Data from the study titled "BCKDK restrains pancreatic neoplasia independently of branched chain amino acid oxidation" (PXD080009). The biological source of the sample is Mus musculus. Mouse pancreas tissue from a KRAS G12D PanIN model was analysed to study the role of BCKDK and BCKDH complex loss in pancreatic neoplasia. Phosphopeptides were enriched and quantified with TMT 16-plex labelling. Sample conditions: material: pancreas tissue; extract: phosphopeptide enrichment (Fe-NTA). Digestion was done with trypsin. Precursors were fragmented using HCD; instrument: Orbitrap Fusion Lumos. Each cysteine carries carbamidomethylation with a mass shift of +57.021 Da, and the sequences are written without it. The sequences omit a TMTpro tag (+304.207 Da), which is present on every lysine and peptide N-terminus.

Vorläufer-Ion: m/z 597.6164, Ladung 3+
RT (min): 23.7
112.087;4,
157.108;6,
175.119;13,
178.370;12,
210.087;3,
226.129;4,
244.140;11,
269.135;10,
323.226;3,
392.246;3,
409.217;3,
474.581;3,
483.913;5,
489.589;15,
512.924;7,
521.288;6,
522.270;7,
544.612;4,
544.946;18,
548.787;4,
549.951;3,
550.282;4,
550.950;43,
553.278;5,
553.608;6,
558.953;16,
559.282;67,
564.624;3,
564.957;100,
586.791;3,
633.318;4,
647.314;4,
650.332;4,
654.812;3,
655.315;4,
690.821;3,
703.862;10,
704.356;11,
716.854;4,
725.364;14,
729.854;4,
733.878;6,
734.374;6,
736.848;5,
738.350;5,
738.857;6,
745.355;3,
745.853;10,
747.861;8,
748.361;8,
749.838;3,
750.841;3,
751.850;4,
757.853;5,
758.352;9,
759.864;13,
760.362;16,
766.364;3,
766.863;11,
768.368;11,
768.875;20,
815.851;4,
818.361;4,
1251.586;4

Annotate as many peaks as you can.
{"y1": 175.119, "b1": 392.246, "b2": 521.288, "b3": 650.332, "b8++": 647.314, "b9++": 725.364, "y1-H2O": 157.108, "y2-H3PO4": 244.140, "y8-H3PO4++": 522.270, "y9-H3PO4++": 586.791, "b9-NH3++": 716.854, "precursor-H3PO4+++": 564.957, "imm R-NH3": 112.087}

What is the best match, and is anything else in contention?
1) SEETQERERS[Phospho]R: 99%

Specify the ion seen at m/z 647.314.
That's b8++ at m/z 647.314, in other words the first 8 residues (SEETQERE), charge 2+.

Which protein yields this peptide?
Eukaryotic translation initiation factor 4B (Eif4b, Q8BGD9), residues 409 to 419.